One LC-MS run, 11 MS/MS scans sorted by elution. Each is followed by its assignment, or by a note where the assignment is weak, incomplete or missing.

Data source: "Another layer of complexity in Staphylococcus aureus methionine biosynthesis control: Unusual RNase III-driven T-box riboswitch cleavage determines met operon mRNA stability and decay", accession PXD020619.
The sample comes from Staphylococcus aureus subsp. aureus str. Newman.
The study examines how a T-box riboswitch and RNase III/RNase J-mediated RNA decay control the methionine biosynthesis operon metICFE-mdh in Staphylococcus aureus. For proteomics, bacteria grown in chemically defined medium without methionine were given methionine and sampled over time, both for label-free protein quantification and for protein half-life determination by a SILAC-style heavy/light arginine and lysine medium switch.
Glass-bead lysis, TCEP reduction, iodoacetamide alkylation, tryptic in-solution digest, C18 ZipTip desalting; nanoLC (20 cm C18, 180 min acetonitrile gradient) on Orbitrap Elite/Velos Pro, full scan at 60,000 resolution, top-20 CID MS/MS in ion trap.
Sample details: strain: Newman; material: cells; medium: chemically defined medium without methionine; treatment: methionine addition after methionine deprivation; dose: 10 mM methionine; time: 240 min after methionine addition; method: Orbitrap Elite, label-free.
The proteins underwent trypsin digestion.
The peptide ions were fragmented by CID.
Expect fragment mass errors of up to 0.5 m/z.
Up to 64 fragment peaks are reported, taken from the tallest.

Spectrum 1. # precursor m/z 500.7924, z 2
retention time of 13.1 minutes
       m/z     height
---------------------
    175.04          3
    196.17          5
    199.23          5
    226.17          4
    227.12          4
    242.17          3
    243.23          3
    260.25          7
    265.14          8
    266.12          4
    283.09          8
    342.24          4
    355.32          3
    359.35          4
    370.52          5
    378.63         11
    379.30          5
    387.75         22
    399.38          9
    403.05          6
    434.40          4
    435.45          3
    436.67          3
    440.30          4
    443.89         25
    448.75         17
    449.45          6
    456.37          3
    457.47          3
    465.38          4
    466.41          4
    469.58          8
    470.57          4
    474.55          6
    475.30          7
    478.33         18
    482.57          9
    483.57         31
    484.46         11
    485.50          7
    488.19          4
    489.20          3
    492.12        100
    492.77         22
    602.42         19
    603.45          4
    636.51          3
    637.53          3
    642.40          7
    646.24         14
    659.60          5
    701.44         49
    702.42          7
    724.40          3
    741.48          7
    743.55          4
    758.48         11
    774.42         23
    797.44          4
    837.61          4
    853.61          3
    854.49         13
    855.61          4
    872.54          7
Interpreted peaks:
ion	m/z
y2	260.25
y3	359.35
b3	399.38
prec-H2O^2+	492.12
y5	602.42
y5 13C	603.45
b5	642.40
y6	701.44
y6 13C	702.42
b6-NH3	724.40
b6	741.48
b7	854.49
b7 13C	855.61
ID: [Carbamidomethyl]-NKVNEVIK
Confidence: 0.35
Other candidates: NK[Carbamidomethyl]VNEVIK, probability 0.35
These differ only in where the modification sits.

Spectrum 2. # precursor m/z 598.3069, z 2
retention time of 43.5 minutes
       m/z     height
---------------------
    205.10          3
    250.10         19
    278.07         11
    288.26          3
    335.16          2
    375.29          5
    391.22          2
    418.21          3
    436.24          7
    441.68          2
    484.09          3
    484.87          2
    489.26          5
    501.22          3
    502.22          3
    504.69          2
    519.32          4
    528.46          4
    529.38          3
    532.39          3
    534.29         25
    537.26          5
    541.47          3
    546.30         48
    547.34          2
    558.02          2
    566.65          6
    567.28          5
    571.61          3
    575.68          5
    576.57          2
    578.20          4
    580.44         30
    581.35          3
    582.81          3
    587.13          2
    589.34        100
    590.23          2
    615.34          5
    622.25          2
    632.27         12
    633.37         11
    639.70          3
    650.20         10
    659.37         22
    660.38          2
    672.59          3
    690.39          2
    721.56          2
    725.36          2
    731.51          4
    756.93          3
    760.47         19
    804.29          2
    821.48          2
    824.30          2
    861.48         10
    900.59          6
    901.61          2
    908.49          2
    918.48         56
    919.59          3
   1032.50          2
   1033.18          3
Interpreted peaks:
ion	m/z
a2	250.10
b2	278.07
y2	288.26
b3	335.16
y3	375.29
b4-H2O	418.21
b4	436.24
y4	489.26
b5-H2O	519.32
b5	537.26
y5	546.30
y5 13C	547.34
prec-H2O^2+	589.34
b6-H2O	632.27
b6	650.20
y6	659.37
y6 13C	660.38
y7	760.47
b8-NH3	804.29
b8	821.48
y8	861.48
b9	908.49
y9	918.48
y9 13C	919.59
ID: [Carbamidomethyl]-GYGTTLGNSLR
Confidence: 0.80
Other candidates: n/a

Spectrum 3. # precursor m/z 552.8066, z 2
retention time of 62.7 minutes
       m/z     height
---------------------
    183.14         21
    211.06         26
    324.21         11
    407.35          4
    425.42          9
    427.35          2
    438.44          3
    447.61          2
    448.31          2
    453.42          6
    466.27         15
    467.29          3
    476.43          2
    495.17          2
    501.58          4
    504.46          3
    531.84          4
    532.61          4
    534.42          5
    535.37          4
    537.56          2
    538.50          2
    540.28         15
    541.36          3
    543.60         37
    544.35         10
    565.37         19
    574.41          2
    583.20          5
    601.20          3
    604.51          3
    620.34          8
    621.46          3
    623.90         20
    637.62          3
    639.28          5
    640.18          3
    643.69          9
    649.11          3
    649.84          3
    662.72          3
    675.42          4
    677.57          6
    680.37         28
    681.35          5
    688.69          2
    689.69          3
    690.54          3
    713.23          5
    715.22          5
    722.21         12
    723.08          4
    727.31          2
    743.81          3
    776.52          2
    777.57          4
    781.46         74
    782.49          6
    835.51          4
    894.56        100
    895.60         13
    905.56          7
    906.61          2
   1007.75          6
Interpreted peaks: -
ID: no peptide assigned

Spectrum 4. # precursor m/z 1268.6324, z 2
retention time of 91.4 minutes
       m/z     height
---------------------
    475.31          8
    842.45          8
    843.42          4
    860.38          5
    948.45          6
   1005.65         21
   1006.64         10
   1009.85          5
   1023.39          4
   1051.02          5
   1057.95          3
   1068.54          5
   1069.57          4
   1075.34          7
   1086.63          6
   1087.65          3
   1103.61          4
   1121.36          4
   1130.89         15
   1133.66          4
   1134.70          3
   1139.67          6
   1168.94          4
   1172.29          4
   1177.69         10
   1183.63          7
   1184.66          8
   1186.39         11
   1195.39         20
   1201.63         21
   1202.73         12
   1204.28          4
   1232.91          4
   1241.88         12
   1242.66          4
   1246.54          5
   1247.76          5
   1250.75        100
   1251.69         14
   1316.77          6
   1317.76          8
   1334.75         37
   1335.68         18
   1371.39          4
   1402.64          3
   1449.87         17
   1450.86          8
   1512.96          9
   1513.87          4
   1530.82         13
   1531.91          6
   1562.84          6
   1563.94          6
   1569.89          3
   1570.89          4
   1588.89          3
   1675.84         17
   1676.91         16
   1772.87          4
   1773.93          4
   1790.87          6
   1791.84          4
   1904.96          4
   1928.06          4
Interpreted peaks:
ion	m/z
y4	475.31
b7-H2O	842.45
b7	860.38
y8	948.45
y9	1005.65
y9 13C	1006.64
b9-H2O	1068.54
y19^2+	1075.34
b9	1086.63
b9 13C	1087.65
y20-H2O^2+	1130.89
y10	1133.66
y10 13C	1134.70
y20^2+	1139.67
b10-H2O	1183.63
b10-NH3	1184.66
b10	1201.63
b10 13C	1202.73
y11	1247.76
y12-H2O	1316.77
y12-NH3	1317.76
y12	1334.75
y12 13C	1335.68
b12	1402.64
y13	1449.87
y13 13C	1450.86
b13	1530.82
b13 13C	1531.91
y14	1562.84
y14 13C	1563.94
b14-H2O	1569.89
b14-NH3	1570.89
y15	1675.84
y15 13C	1676.91
y16-H2O	1772.87
y16	1790.87
y16 13C	1791.84
y17	1904.96
b17-H2O	1928.06
ID: EKEMLNDLIDSNKGPFNDNTIK with an M+1 precursor
Confidence: 0.99
Other candidates: n/a
Molecular formula: C108H175N29O39S
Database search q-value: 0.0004
Protein: DAHP synthetase-chorismate mutase (NWMN_1630, A0A0H3K927)

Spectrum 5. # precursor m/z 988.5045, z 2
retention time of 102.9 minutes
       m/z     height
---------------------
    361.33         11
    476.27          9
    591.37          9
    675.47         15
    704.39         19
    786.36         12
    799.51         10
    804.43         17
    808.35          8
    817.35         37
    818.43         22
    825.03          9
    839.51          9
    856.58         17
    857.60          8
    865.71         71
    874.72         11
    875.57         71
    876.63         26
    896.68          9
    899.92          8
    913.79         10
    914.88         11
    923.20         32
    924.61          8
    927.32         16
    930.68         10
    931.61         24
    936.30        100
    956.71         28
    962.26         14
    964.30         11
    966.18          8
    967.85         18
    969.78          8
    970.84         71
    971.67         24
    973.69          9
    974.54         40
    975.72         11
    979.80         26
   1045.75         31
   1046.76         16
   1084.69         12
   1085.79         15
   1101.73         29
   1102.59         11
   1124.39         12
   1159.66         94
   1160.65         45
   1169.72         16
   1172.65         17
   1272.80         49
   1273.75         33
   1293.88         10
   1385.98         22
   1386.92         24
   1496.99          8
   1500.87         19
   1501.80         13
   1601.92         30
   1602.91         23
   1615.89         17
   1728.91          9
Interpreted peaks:
ion	m/z
y3	361.33
b4 or y4	476.27
b5	591.37
y6	675.47
b6	704.39
b7-H2O	799.51
y7	804.43
b7	817.35
b7 13C	818.43
y16^2+	865.71
y8	875.57
y8 13C	876.63
y17^2+	923.20
b8	931.61
y9-H2O	956.71
y9	974.54
y9 13C	975.72
prec-H2O^2+	979.80
y10	1045.75
y10 13C	1046.76
b10-NH3	1084.69
b10	1101.73
b10 13C	1102.59
y11	1159.66
y11 13C	1160.65
b11	1172.65
y12	1272.80
y12 13C	1273.75
y13	1385.98
y13 13C	1386.92
y14 or b14	1500.87
y15	1601.92
y15 13C	1602.91
b15	1615.89
b16	1728.91
ID: MN[Deamidated]KTDLINAVAEQADLTK
Confidence: 0.90
Other candidates: n/a
Molecular formula: C83H142N22O31S
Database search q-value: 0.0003
Protein: DNA-binding protein HU (hup, Q99U17)

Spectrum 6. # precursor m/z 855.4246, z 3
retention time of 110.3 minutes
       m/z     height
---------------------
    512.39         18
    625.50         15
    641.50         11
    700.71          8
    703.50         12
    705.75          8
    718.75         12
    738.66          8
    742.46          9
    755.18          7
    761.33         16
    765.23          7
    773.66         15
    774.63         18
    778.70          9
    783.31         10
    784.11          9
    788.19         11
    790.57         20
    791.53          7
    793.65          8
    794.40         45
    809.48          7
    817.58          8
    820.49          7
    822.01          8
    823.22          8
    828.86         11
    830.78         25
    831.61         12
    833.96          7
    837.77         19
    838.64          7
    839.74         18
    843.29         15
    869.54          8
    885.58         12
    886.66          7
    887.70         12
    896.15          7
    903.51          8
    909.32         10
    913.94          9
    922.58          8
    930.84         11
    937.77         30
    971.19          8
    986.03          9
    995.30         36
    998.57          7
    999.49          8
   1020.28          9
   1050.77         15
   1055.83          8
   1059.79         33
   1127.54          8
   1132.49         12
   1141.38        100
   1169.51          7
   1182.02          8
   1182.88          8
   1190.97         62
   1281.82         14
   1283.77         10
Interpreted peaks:
ion	m/z
y4	512.39
y5	625.50
y10^2+	641.50
y6	738.66
y12^2+	742.46
y20^3+	794.40
b15-H2O^2+	839.74
y7	869.54
y15^2+	909.32
b16^2+	913.94
y16^2+	937.77
y17^2+	995.30
y8	1055.83
y18^2+	1059.79
y19^2+ or b20^2+	1141.38
y20^2+	1190.97
y10	1281.82
b12	1283.77
ID: AIVYEN[Deamidated]GPHVTTPEWMLLPMHK
Confidence: 0.85
Other candidates: n/a
Molecular formula: C118H178N28O32S2
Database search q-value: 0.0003
Protein: Aerobic glycerol-3-phosphate dehydrogenase (glpD, Q99UH2)

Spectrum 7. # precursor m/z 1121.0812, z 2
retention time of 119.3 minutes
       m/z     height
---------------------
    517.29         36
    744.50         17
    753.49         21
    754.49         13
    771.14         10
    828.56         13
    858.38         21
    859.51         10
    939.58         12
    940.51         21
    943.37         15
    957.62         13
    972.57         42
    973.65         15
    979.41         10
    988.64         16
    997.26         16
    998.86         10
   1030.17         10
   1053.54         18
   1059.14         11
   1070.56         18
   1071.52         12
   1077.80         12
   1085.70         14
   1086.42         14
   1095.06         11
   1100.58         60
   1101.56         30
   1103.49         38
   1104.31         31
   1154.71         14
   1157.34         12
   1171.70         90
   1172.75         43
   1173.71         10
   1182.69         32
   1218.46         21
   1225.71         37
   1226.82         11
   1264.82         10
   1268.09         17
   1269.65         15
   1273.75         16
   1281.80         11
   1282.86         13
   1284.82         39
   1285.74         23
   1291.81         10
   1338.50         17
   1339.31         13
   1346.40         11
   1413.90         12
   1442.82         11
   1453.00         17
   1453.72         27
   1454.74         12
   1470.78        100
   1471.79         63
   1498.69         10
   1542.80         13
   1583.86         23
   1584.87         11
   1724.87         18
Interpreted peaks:
ion	m/z
y4	517.29
y6	744.50
b7-H2O	753.49
b7-H2O 13C	754.49
b8	828.56
y7	858.38
y7 13C	859.51
b9-NH3	940.51
y17^2+ or b9	957.62
y8	972.57
y8 13C	973.65
b10-NH3	1053.54
b10	1070.56
b10 13C	1071.52
y9	1100.58
y9 13C	1101.56
y10	1171.70
y10 13C	1172.75
b12	1269.65
y11	1284.82
y11 13C	1285.74
y12	1413.90
y13-NH3	1453.72
y13-NH3 13C	1454.74
y13	1470.78
y13 13C	1471.79
y14	1583.86
y14 13C	1584.87
b16	1724.87
ID: VDLNN[Deamidated]TIGEIAQNNNLTQLR
Confidence: 0.50
Other candidates: VDLN[Deamidated]NTIGEIAQNNNLTQLR, probability 0.45
These differ only in where the modification sits.
Protein: 2,3-bisphosphoglycerate-independent phosphoglycerate mutase (gpmI, P64269)

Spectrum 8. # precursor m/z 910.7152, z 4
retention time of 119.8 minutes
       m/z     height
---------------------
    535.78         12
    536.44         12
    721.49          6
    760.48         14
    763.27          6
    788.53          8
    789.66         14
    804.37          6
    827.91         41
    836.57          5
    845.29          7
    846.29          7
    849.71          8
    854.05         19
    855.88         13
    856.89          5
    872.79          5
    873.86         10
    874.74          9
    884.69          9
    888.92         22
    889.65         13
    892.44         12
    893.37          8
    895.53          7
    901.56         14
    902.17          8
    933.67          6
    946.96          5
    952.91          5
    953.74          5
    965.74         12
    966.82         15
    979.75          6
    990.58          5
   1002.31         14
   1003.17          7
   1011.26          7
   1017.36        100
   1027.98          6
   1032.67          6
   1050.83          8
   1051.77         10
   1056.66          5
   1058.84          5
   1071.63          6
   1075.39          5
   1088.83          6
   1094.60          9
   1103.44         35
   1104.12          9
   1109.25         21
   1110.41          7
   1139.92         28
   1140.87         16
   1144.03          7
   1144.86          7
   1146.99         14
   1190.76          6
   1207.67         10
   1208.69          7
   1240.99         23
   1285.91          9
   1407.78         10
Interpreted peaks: -
ID: no confident match

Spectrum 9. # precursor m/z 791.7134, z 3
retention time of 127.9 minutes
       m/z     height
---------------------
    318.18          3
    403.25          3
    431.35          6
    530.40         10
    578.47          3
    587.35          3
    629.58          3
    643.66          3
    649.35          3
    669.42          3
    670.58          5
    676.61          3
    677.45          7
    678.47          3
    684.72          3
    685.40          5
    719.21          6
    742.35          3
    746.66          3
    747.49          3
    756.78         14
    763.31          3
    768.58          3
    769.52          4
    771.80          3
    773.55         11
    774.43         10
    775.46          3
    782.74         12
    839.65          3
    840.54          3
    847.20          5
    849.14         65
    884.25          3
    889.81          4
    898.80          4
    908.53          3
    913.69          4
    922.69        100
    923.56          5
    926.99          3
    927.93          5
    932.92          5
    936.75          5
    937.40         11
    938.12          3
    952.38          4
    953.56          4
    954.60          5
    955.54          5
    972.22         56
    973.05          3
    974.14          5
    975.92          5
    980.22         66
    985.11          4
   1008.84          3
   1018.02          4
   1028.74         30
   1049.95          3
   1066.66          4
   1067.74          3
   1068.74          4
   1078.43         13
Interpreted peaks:
ion	m/z
b3	318.18
b4	431.35
b5	530.40
b6	677.45
b6 13C	678.47
y15^2+	849.14
y16^2+	922.69
y17^2+	972.22
y18^2+	1028.74
y19^2+	1078.43
ID: FAVLVFPGSN[Deamidated]C[Carbamidomethyl]DRDMFNAAIK
Confidence: 0.40
Other candidates: FAVLVFPGSNC[Carbamidomethyl]DRDMFN[Deamidated]AAIK, probability 0.35
These differ only in where the modification sits.

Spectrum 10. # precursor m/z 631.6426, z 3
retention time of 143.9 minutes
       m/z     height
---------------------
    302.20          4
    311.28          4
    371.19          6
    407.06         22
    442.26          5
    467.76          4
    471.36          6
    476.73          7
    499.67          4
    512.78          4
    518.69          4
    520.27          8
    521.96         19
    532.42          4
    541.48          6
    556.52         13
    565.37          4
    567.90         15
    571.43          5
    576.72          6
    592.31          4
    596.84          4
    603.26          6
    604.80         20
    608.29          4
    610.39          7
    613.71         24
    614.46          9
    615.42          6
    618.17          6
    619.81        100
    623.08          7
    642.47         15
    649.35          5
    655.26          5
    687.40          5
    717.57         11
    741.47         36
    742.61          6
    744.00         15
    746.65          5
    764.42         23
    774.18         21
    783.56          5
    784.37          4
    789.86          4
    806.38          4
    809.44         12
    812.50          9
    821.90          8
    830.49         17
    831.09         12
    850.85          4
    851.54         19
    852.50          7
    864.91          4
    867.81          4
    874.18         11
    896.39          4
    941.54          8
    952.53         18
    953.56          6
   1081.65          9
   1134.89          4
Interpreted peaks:
ion	m/z
b3-H2O	311.28
b8^2+ or y3	407.06
b4	442.26
b9^2+	471.36
y8^2+	476.73
y4	520.27
b10^2+	521.96
y9^2+	541.48
b11-H2O^2+	556.52
b11^2+	565.37
y10-H2O^2+	567.90
b5	571.43
y10^2+	576.72
b6	642.47
y5	649.35
b13^2+	687.40
y13-H2O^2+	717.57
b7	741.47
b7 13C	742.61
b14^2+	744.00
y6	764.42
y14-H2O^2+	774.18
b15^2+	809.44
b8	812.50
y15-H2O^2+	830.49
y7	851.54
y7 13C	852.50
b16^2+ or y16-H2O^2+	874.18
b9	941.54
y8	952.53
y8 13C	953.56
y9	1081.65
ID: [Carbamidomethyl]-ASLIEAVAETSDELMEK
Confidence: 0.65
Other candidates: n/a

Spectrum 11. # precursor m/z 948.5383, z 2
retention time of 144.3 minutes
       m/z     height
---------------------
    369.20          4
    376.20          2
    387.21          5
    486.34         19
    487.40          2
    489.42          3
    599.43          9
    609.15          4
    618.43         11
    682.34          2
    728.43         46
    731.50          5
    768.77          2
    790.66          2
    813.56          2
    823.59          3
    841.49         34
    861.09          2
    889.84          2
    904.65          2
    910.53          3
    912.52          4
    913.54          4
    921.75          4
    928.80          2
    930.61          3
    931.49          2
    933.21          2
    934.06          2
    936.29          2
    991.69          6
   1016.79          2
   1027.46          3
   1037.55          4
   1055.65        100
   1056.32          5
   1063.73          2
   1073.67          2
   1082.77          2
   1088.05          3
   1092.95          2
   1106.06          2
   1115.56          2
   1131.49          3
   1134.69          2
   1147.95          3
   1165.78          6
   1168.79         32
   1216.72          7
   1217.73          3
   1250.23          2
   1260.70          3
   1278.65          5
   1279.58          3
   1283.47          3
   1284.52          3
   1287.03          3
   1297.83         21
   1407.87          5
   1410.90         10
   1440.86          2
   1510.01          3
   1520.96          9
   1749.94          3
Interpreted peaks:
ion	m/z
b3-H2O	369.20
y3	376.20
b3	387.21
b4	486.34
b4 13C	487.40
y4	489.42
b5	599.43
y5	618.43
b6	728.43
y6	731.50
a7	813.56
b7-H2O	823.59
b7	841.49
y9	1055.65
b10	1165.78
y10	1168.79
b11-H2O	1260.70
y11	1297.83
b12	1407.87
y12	1410.90
y13	1510.01
b13	1520.96
b15	1749.94
ID: [Carbamidomethyl]-ISEVLELPNLIEIQTK
Confidence: 0.75
Other candidates: n/a